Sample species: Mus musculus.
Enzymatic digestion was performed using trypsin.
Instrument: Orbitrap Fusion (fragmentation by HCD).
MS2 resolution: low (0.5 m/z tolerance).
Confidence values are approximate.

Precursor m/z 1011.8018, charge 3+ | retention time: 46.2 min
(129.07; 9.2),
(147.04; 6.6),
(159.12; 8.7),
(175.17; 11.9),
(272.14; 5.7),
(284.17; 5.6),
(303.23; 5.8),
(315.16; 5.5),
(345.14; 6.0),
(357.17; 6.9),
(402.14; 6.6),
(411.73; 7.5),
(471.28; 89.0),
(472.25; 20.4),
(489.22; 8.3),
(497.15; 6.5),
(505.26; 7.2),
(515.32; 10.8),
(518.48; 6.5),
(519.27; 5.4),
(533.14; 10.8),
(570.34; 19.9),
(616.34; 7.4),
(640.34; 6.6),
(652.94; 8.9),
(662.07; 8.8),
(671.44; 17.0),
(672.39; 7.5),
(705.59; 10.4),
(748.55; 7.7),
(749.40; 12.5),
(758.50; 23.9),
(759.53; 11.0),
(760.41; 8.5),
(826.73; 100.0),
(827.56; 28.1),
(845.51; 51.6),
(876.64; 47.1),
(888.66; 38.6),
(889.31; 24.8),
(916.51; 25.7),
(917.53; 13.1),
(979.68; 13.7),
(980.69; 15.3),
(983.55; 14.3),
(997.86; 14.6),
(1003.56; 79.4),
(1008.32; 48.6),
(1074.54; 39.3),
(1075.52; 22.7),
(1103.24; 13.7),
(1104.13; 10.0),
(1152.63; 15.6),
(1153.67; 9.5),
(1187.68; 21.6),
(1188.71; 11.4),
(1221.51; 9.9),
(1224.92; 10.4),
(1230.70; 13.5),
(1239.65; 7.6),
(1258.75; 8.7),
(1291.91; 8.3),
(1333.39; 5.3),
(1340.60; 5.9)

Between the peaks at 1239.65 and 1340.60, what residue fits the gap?
Between the peaks lies a gap of 100.95, matching threonine (T), for which the residue mass is 101.05.

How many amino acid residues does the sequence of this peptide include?
Residue count: 34.

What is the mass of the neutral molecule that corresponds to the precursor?
The m/z less the proton mass (1.00728), all multiplied by 3, is 3032.384 Da.

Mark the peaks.
129.07 → b2
175.17 → y1
303.23 → y3
357.17 → y4-NH3
402.14 → b5-H2O
471.28 → y5
472.25 → y5 isotope
505.26 → a6
515.32 → b6-H2O
533.14 → b6
570.34 → y6
616.34 → b7-H2O
671.44 → y7
672.39 → y7 isotope
749.40 → b8
758.50 → y8
759.53 → y8 isotope
845.51 → y9
888.66 → b20 2+
916.51 → y10
917.53 → y10 isotope
980.69 → b22 2+
1003.56 → y11
1074.54 → y12
1075.52 → y12 isotope
1152.63 → b13
1153.67 → b13 isotope
1187.68 → y13
1188.71 → y13 isotope
1221.51 → b14-H2O
1239.65 → b14
1258.75 → y14
1340.60 → b15

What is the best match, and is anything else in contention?
AGCSTITDSSSAASTSSSSSAIASASSTVPAGAR - 0.99

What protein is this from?
E3 ubiquitin-protein ligase TRIP12 (Trip12, G5E870), residues 188 to 221.

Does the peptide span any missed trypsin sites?
The peptide contains none.